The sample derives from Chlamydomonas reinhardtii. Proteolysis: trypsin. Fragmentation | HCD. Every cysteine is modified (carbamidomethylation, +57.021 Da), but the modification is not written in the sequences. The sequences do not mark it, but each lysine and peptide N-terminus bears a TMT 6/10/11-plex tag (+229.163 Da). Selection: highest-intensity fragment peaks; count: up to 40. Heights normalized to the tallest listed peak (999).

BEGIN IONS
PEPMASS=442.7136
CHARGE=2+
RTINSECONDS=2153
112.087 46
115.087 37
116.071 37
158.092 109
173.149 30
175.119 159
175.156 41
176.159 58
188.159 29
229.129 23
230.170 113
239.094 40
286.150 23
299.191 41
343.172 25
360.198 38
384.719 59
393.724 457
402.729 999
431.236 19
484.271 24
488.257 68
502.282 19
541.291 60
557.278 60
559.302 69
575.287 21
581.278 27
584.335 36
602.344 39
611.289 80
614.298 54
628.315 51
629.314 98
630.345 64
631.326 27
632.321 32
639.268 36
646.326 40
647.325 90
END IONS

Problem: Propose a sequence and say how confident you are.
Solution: {"S[Phospho]GAGGAR": 0.99}

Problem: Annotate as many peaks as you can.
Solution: 112.09 Imm-R-NH3 | 158.09 y1-NH3 | 175.12 y1 | 229.13 y2-NH3 | 230.17 cleaved tag | 286.15 y3-NH3 | 343.17 y4-NH3 | 360.20 y4 | 393.72 parent-H3PO4++ | 431.24 y5 | 484.27 b4-H3PO4 | 488.26 y6 | 541.29 b5-H3PO4 | 639.27 b5